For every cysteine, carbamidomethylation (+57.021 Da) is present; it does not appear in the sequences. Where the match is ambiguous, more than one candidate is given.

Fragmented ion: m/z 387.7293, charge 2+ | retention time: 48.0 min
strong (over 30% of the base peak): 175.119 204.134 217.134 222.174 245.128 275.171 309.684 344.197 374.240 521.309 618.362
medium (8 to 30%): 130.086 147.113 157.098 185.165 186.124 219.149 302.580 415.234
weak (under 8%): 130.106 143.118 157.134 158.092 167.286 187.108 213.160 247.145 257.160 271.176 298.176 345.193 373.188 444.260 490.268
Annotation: {"y1": 147.113, "y2": 204.134, "y3": 275.171, "y4": 374.240, "y5": 521.309, "y6": 618.362, "y6++": 309.684, "b2": 157.098, "y1-NH3": 130.086, "y2-H2O": 186.124, "y2-NH3": 187.108, "y3-H2O": 257.160, "PF-CO internal": 217.134, "FV-CO internal": 219.149, "PF internal": 245.128, "FV internal": 247.145, "VPF internal": 344.197, "PFVA internal": 415.234}
Top candidate: GVPFVAGK (near certain)
Modifications: none | Explained intensity: 80% | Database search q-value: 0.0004 | Order not shown by the fragments: G1-V2

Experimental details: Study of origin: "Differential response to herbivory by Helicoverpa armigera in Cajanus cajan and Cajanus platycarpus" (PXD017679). Taxon: Cajanus cajan. Recorded for this sample: material: leaf. Proteins were cut into peptides with trypsin. For these measurements the instrument was Q Exactive HF.